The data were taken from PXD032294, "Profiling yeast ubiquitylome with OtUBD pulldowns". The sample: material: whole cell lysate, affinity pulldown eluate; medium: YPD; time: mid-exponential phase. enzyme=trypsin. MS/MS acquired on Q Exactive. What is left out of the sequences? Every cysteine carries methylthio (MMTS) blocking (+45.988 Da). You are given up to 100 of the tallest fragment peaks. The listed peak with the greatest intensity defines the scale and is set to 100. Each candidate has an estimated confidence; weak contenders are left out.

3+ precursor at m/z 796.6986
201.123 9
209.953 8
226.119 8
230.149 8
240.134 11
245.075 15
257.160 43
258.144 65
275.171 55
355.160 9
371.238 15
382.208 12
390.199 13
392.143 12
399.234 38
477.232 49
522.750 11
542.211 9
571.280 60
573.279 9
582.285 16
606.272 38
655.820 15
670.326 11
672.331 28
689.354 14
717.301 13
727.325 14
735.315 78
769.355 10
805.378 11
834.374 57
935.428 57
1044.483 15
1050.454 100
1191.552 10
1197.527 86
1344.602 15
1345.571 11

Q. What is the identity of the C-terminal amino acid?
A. Lysine (K)

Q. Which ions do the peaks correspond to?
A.
ion	m/z
y9	1050.454
y10	1197.527
y6	735.315
y2-NH3	258.144
b6	571.280
y7	834.374
y8	935.428
y2	275.171
y4	477.232
y2-H2O	257.160
y5	606.272
b4	399.234
b7	672.331
y11	1344.602
a4	371.238
b10	1044.483
int. DE	245.075
b13^2	727.325
y6-H2O	717.301
y3	390.199
b4-NH3	382.208
int. DEF	392.143
b10^2	522.750
b11	1191.552
int. TV	201.123
int. TK	230.149

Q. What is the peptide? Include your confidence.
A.
#1 KGNVGDTKDEFFDTVEESDQK - 99%

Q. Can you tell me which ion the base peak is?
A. m/z 1050.454 is assigned as y9, that is, the last 9 residues (DTVEESDQK), charge 1+.

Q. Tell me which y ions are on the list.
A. y2, y3, y4, y5, y6, y7, y8, y9, y10 and y11.

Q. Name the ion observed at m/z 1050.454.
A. Peak m/z 1050.454 -> y9: the last 9 residues (DTVEESDQK), charge 1+.